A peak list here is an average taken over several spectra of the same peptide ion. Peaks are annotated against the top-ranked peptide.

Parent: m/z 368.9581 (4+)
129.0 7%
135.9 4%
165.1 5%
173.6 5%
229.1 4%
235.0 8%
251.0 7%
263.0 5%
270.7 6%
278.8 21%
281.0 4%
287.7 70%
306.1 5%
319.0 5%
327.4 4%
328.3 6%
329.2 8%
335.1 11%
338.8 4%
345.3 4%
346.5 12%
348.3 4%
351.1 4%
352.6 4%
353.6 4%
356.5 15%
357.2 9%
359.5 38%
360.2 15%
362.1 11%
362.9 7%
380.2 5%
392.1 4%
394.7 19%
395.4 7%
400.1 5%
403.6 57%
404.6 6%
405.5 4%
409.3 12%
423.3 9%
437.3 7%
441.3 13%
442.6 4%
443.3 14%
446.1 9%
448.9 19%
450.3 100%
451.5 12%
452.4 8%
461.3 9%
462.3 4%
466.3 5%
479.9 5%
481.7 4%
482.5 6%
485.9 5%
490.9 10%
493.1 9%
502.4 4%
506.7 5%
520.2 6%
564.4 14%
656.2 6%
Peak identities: y(5) 2+ = 287.7, y(3) = 346.5, b(3) = 380.2, y(7) 2+ = 409.3, b(7)-H2O 2+ = 441.3, y(4)-H2O or b(11) 3+ = 443.3, y(11) 3+ = 446.1, b(7) 2+ = 450.3, y(4) = 461.3, y(4) M+1 = 462.3, y(8) 2+ = 490.9, b(4) = 493.1, b(9) 2+ = 564.4
Candidate sequences:
1. HLELYKDIDKAK (confidence 0.99)
Modified residues: none
Elemental formula: C67H109N17O20
Calculated mass: 1471.8035 Da
Intensity explained: 39%
Bonds covered: 7 of 11
Protein match: Mannonate dehydratase (uxuA, P24215)
Species: Escherichia coli
Order not shown by the fragments: L2-E3, K6-D7, K10-K12

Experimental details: Sample source (organism): Escherichia coli. Peptides were fragmented with CID. Fragments were measured at unit resolution, so match them within 0.5 m/z.